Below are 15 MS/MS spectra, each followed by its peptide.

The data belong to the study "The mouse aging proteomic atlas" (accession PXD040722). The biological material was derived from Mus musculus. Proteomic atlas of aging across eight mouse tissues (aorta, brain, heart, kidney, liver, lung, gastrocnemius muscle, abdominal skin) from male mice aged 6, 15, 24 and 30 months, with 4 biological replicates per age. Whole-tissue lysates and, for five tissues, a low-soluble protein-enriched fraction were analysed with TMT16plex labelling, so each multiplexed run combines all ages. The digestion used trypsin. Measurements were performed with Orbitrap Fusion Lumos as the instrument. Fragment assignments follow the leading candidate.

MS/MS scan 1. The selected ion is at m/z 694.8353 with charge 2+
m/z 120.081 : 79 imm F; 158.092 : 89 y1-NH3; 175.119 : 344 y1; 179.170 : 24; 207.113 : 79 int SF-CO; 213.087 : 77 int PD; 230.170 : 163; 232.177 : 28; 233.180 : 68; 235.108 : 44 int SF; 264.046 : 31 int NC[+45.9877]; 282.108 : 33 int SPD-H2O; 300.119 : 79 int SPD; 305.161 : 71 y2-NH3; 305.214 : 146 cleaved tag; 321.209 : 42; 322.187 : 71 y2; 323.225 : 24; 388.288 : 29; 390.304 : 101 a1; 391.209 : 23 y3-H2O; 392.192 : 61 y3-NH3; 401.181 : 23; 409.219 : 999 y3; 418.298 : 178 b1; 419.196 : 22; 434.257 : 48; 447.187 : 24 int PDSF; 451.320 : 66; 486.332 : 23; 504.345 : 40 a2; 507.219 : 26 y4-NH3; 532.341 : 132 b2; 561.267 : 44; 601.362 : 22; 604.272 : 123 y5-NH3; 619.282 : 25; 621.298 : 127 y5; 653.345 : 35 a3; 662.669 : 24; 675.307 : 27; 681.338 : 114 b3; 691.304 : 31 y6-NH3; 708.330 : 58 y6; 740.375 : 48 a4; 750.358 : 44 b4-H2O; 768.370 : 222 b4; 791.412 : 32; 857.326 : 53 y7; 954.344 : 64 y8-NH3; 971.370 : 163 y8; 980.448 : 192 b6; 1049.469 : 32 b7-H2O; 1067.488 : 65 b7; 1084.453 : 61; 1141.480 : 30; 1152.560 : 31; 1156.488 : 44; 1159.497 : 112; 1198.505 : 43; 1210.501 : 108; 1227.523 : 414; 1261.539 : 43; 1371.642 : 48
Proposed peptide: [+304.2071]-LNC[+45.9877]SPDSFR
Estimated confidence: strong, 90%
Other candidates: n/a

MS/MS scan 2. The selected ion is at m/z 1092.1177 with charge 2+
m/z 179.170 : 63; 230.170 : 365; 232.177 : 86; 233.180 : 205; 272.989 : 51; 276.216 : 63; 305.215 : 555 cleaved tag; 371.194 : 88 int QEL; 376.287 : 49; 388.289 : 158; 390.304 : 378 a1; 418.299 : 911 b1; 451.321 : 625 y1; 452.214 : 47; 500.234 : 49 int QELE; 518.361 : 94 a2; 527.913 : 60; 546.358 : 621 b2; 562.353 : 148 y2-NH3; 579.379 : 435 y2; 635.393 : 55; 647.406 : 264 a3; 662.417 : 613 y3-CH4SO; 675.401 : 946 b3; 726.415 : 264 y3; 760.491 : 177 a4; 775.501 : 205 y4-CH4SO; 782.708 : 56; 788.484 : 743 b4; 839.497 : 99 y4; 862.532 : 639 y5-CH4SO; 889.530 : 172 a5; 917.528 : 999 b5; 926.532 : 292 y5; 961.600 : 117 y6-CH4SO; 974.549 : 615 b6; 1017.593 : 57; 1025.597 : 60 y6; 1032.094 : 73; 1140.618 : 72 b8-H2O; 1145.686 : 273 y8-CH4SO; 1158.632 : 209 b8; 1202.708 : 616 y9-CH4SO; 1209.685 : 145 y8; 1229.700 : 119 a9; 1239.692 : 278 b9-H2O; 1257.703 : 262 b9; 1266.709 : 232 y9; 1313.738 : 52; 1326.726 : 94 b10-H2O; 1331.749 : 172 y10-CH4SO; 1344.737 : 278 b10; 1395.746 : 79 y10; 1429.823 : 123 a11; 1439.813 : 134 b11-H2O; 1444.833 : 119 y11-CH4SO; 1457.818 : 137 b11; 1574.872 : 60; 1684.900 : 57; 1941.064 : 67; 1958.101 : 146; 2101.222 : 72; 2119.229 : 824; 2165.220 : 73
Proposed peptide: (tmtpro)-LQELEGPSVSIM(ox)QK(tmtpro)
Estimated confidence: very strong, 99%
Other candidates: n/a
Mods: a TMTpro tag on the N-terminus, oxidation on M12 and a TMTpro tag on K14
Order not shown by the fragments: P7-S8

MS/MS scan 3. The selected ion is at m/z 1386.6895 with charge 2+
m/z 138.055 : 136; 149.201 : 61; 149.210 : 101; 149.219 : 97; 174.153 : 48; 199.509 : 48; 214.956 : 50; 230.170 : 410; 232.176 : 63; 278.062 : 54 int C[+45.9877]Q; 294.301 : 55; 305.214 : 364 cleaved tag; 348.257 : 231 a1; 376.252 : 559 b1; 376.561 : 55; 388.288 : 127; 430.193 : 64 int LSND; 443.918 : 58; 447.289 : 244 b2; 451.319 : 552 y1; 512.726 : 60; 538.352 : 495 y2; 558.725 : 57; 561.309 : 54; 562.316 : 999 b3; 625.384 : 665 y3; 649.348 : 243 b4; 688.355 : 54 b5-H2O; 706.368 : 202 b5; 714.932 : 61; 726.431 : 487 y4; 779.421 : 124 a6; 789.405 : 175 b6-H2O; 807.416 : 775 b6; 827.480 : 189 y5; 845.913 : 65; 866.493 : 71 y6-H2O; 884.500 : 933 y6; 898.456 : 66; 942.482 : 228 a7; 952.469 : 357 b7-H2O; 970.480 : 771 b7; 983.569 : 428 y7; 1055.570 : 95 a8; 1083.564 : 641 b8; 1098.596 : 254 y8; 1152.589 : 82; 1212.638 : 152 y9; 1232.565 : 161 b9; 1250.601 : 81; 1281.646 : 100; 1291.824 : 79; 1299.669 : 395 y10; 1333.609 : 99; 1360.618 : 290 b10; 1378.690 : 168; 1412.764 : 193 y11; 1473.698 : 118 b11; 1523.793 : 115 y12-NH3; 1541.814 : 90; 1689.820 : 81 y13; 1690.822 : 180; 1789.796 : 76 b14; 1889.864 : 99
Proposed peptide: [+304.2071]-AADSGTYIC[+45.9877]QLSNDVGTTSSK[+304.2071]
Estimated confidence: strong, 90%
Other candidates: n/a

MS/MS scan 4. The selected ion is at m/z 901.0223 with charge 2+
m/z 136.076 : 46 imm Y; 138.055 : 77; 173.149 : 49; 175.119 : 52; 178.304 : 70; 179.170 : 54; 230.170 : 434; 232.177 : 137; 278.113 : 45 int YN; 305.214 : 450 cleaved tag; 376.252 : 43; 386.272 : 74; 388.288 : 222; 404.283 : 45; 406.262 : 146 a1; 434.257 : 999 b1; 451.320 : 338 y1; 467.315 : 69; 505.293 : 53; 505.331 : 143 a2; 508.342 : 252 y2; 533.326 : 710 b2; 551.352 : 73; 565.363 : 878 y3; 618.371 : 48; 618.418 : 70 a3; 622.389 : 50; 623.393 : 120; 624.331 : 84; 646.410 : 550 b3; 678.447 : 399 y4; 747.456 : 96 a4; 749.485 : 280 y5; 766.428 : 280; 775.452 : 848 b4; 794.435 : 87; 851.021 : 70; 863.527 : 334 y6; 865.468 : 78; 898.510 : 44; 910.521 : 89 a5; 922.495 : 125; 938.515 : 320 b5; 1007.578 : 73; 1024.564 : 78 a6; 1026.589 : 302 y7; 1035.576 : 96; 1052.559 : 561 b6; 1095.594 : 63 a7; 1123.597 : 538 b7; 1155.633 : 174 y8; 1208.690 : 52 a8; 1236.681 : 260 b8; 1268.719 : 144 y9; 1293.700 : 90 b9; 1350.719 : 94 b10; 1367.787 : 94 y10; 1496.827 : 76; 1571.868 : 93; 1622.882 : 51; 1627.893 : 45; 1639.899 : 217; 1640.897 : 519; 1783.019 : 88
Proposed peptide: (tmtpro)-EVLEYNALGGK(tmtpro)
Estimated confidence: very strong, 99%
Other candidates: n/a
Mods: a TMTpro tag on the N-terminus and a TMTpro tag on K11
Order not shown by the fragments: none

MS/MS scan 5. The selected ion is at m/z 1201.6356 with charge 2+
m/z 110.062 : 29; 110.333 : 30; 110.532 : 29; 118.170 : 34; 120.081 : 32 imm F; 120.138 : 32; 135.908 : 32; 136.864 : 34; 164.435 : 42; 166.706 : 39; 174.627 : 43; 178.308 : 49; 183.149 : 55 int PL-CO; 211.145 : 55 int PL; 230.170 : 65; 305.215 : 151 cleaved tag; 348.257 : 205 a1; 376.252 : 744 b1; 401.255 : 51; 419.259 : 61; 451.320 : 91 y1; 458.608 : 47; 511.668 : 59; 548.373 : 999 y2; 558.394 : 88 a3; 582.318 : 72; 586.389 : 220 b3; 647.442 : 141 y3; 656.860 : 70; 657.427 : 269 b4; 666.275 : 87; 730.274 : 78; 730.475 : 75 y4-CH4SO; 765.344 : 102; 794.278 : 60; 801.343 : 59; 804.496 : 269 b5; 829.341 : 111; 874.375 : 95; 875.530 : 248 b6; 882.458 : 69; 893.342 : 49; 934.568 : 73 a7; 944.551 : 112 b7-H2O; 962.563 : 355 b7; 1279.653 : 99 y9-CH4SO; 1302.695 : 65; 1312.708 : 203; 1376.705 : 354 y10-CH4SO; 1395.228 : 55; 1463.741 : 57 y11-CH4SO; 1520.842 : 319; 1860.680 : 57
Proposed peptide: [+304.2071]-APLAFASPPGC[+45.9877]M[+15.9949]VM[+15.9949]VPK[+304.2071]
Estimated confidence: strong, 90%
Other candidates: n/a

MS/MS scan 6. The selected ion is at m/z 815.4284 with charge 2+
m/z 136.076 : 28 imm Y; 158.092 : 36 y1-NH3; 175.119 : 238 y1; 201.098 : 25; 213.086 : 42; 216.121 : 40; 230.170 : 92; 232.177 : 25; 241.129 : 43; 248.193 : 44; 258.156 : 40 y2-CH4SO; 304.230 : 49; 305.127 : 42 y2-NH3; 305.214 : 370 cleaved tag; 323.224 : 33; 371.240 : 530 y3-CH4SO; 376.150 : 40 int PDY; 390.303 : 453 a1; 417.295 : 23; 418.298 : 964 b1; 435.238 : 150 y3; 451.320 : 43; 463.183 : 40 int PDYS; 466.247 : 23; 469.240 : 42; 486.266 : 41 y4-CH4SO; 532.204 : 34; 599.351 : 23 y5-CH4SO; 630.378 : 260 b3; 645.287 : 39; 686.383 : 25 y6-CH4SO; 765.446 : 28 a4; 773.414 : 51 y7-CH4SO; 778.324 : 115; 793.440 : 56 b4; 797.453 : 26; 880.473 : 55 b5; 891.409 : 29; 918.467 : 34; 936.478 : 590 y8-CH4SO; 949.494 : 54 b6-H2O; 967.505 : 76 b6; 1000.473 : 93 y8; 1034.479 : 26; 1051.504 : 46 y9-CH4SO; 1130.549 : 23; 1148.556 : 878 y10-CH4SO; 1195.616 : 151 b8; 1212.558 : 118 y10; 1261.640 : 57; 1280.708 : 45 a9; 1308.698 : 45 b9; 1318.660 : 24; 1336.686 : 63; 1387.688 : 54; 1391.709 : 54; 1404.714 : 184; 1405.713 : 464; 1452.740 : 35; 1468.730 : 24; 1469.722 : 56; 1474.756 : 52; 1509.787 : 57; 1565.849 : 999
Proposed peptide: (tmtpro)-LPDYSSIDIM(ox)R
Estimated confidence: very strong, 99%
Other candidates: n/a
Mods: a TMTpro tag on the N-terminus and oxidation on M10
Order not shown by the fragments: P2-D3, I7-D8

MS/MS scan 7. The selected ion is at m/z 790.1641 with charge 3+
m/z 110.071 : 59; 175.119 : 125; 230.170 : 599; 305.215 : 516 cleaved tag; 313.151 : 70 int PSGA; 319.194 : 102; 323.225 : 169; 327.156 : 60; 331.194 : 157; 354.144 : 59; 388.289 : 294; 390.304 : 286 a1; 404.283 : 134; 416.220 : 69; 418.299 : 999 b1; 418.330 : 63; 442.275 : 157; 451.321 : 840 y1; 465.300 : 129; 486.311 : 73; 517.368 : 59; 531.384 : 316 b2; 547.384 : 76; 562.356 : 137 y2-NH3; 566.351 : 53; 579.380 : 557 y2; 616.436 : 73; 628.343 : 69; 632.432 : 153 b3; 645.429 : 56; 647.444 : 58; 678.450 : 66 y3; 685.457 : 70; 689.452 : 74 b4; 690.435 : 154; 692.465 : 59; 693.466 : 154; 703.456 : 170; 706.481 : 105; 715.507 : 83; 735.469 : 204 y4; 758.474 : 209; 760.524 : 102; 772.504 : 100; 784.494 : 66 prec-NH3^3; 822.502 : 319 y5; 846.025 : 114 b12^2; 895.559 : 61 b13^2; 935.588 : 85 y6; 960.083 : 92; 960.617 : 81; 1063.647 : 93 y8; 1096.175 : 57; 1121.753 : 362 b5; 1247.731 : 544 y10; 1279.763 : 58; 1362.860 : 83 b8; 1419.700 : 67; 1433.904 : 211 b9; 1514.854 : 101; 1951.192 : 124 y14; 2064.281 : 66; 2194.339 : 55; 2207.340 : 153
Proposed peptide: (tmtpro)-IITGK(tmtpro)PSGAISGVQK(tmtpro)
Estimated confidence: very strong, 99%
Other candidates: n/a
Mods: a TMTpro tag on the N-terminus, a TMTpro tag on K5 and a TMTpro tag on K15
Order not shown by the fragments: P6-S7

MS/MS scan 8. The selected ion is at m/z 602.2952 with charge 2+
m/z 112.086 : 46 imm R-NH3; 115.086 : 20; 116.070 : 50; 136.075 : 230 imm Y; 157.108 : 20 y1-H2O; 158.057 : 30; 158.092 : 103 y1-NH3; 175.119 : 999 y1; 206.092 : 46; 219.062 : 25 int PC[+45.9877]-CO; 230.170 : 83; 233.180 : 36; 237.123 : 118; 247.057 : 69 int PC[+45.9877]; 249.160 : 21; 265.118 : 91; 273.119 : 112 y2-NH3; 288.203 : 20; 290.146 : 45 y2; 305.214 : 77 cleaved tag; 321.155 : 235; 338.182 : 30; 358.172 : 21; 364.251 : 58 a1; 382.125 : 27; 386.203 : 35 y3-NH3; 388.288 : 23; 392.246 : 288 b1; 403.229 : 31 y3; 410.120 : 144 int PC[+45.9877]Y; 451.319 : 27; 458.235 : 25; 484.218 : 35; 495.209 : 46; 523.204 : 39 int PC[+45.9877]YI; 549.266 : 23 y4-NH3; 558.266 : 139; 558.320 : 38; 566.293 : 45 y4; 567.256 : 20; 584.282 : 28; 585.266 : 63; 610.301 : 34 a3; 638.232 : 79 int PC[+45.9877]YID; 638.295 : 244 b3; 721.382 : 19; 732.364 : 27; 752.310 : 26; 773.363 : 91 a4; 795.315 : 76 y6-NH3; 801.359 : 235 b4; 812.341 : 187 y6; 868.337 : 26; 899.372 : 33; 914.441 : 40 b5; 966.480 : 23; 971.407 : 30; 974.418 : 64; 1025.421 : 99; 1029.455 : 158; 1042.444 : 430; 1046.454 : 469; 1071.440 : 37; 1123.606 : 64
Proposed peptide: [+304.2071]-SPC[+45.9877]YIDR
Estimated confidence: strong, 90%
Other candidates: n/a

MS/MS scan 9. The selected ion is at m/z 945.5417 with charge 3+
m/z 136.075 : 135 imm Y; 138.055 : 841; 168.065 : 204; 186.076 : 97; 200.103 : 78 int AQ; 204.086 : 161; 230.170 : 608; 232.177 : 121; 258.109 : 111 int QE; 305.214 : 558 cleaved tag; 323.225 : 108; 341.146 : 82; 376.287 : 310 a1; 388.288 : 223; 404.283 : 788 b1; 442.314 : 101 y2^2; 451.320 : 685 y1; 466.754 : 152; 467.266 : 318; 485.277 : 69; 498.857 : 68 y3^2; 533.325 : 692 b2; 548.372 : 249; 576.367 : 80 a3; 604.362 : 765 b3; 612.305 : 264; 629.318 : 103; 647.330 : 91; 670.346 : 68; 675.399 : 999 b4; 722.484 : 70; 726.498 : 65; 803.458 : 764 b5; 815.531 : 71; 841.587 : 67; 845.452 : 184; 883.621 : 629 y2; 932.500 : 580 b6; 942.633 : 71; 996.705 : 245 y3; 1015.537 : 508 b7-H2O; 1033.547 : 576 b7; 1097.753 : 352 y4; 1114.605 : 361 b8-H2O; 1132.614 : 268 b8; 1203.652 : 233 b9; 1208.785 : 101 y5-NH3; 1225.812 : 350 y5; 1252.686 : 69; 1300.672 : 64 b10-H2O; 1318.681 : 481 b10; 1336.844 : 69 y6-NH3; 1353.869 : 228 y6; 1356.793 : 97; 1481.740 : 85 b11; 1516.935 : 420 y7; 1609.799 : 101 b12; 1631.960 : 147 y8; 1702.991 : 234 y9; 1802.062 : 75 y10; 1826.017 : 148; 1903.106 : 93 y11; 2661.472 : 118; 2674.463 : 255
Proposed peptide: (tmtpro)-VEAAQETVADYQQTIK(tmtpro)K(tmtpro)
Estimated confidence: very strong, 99%
Other candidates: n/a
Mods: a TMTpro tag on the N-terminus, a TMTpro tag on K16 and a TMTpro tag on K17
Order not shown by the fragments: none

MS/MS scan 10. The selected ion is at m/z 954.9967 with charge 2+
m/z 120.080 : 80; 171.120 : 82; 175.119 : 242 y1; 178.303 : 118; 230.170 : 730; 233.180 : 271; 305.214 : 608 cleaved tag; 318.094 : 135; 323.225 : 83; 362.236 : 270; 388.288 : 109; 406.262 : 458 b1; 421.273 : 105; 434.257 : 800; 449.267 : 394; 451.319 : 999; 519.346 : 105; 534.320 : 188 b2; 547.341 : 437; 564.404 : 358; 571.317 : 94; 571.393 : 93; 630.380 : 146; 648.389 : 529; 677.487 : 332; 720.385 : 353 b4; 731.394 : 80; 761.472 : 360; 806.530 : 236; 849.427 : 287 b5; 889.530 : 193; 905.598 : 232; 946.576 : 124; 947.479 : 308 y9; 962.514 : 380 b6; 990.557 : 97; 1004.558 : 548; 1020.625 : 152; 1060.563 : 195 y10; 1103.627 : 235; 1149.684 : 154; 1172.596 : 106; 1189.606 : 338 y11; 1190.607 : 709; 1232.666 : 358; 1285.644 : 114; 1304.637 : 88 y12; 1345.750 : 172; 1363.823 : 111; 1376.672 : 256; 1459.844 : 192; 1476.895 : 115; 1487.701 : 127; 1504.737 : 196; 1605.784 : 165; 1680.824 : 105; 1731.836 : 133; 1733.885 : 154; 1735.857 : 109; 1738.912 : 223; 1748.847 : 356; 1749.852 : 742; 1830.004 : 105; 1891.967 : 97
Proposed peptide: [+304.2071]-TQADELPAC[+45.9877]LLSAAR
Estimated confidence: strong, 90%
Other candidates: n/a

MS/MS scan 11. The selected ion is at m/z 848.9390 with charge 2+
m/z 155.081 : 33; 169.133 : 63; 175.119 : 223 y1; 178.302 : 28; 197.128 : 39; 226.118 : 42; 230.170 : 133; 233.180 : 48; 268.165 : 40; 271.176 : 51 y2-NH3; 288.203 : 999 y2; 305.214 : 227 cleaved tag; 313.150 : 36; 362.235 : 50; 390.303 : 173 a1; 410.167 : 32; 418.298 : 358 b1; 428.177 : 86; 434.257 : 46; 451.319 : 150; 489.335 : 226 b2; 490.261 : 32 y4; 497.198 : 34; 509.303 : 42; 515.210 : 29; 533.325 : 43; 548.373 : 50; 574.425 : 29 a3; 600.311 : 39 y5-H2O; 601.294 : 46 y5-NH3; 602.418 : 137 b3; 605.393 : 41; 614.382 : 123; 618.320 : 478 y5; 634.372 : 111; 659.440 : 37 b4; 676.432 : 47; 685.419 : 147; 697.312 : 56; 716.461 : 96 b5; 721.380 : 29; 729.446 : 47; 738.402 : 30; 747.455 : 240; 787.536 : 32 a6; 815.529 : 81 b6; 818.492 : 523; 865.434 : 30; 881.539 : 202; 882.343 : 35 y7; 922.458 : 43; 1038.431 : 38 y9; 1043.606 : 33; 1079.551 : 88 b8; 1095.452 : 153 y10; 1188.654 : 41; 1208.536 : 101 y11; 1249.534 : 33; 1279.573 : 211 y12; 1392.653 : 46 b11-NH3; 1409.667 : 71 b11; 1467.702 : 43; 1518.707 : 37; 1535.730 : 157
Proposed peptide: [+304.2071]-IALGGVC[+45.9877]DQSDIR
Estimated confidence: strong, 90%
Other candidates: n/a

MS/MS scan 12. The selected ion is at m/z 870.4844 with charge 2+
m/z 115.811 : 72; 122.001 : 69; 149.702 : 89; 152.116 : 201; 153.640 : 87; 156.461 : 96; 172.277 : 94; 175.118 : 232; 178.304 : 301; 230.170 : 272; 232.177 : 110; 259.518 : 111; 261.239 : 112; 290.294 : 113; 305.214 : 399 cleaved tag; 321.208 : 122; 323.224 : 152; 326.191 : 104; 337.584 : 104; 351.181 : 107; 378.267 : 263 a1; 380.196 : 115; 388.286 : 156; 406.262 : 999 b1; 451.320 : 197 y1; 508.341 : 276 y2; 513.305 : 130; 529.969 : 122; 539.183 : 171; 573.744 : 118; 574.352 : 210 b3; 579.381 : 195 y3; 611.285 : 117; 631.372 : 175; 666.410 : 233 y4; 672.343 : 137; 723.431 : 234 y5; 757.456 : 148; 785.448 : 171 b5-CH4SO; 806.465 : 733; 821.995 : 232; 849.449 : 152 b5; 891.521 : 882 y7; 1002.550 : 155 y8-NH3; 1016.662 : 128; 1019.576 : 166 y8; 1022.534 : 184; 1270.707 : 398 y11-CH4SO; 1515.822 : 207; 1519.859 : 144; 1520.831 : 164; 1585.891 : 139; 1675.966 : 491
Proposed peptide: (tmtpro)-TPAM(ox)QPAGSAGK(tmtpro)
Estimated confidence: very strong, 99%
Other candidates: n/a
Mods: a TMTpro tag on the N-terminus, oxidation on M4 and a TMTpro tag on K12
Order not shown by the fragments: P2-A3, P6-A7

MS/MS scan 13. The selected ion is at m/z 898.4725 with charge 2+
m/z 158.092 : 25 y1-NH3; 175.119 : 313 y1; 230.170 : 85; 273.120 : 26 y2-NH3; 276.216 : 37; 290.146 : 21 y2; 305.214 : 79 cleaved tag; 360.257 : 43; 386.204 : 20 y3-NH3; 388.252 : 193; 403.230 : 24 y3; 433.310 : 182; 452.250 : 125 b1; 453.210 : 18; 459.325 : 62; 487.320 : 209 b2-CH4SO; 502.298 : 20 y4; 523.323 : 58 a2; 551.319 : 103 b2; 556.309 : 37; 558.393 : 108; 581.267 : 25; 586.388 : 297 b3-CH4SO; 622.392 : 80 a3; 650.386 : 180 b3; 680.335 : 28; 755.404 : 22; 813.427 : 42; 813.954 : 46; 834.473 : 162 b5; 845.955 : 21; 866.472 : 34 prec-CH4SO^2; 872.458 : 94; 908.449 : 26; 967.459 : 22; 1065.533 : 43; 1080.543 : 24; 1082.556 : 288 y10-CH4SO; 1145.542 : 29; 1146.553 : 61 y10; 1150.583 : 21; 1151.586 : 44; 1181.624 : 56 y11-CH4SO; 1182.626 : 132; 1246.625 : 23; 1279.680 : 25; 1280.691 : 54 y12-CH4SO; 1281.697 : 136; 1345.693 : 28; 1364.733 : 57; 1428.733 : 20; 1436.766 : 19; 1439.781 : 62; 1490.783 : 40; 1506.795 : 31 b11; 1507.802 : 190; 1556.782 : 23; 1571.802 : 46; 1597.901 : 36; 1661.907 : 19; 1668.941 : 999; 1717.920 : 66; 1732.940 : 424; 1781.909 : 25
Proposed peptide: (tmtpro)-M(ox)VVPSM(ox)ANQVIDR
Estimated confidence: very strong, 99%
Other candidates: n/a
Mods: a TMTpro tag on the N-terminus, oxidation on M1 and oxidation on M6
Order not shown by the fragments: P4-S5, M6-Q9

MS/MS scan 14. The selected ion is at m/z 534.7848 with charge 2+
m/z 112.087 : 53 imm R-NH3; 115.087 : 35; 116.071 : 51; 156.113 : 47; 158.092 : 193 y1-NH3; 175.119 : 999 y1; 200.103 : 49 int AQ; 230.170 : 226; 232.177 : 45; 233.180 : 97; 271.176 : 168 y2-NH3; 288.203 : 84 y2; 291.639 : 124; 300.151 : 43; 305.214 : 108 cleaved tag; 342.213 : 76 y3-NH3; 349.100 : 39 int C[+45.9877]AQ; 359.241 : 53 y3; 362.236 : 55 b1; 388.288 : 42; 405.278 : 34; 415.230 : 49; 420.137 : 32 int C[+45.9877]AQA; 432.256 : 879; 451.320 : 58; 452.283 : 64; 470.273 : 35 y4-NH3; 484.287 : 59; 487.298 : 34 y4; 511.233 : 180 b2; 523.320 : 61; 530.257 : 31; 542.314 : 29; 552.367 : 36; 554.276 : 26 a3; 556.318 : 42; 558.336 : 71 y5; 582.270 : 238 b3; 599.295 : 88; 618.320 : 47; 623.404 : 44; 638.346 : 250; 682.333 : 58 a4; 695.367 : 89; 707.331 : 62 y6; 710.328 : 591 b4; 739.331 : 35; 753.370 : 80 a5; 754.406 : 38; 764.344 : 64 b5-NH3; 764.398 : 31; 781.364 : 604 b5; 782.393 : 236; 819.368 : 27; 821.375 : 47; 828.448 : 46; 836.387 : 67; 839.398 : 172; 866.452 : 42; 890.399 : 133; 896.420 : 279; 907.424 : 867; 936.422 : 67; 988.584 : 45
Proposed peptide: [+304.2071]-GC[+45.9877]AQALR
Estimated confidence: strong, 90%
Other candidates: n/a

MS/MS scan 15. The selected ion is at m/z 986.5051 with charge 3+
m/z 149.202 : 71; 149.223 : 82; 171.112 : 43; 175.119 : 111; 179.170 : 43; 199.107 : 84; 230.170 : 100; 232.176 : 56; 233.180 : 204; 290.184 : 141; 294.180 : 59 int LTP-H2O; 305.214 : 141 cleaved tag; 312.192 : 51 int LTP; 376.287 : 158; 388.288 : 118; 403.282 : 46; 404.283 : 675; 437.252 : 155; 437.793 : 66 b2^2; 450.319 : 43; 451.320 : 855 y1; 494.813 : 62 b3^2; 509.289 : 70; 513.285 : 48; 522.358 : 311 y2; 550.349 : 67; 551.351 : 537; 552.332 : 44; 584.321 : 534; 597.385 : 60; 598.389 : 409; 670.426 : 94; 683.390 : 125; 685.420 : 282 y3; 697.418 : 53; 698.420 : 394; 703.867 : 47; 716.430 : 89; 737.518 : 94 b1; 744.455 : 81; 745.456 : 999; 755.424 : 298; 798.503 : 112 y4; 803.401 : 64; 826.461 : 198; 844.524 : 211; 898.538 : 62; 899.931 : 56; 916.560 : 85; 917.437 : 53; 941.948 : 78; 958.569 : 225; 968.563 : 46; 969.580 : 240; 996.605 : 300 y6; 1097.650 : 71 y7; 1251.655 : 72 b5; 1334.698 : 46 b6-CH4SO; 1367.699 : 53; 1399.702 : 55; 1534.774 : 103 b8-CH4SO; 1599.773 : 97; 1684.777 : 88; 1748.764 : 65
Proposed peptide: [+304.2071]-K[+304.2071]HNNC[+45.9877]M[+15.9949]AEC[+45.9877]LTPTIYAK[+304.2071]
Estimated confidence: strong, 90%
Other candidates: n/a